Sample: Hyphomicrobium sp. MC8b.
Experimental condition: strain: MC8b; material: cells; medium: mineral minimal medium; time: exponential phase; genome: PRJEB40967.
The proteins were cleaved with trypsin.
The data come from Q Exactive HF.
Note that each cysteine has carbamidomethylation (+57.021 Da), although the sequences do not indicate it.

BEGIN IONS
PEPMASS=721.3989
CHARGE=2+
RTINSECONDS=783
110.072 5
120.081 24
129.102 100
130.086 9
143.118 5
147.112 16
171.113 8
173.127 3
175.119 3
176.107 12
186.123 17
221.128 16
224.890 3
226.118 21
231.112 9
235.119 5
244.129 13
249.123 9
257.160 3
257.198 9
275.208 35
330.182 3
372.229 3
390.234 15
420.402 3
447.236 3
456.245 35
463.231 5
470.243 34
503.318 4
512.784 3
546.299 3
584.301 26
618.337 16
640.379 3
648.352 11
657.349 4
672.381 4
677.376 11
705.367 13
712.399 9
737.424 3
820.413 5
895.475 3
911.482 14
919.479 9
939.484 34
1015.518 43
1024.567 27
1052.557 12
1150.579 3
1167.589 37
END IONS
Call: FTVNRSPHIDKK
Conf.: very strong, 99%
Modified residues: none; Molecular formula: C64H104N20O18; Intensity explained: 73%; Bonds covered: 8 of 11; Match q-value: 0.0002; Protein: Small ribosomal subunit protein uS10 (rpsJ, A0A1I7NCV4)
Annotated peaks: imm. H (110.072) | imm. F (120.081) | y_1-H2O (129.102) | y_1-NH3 (130.086) | y_1 (147.112) | a_2 (221.128) | b_2-H2O (231.112) | internal-PH (235.119) | internal-DK (244.129) | b_2 (249.123) | y_2-H2O (257.198) | y_2 (275.208) | b_3-H2O (330.182) | y_3-H2O (372.229) | y_3 (390.234) | internal-PHID (463.231) | b_8(2+) (470.243) | y_4 (503.318) | b_10(2+) (584.301) | b_5 (618.337) | y_5 (640.379) | b_11(2+) (648.352) | a_6 (677.376) | b_6 (705.367) | p-H2O(2+) (712.399) | y_6 (737.424) | a_8 (911.482) | b_8 (939.484) | a_9 (1024.567) | b_9 (1052.557) | b_10 (1167.589)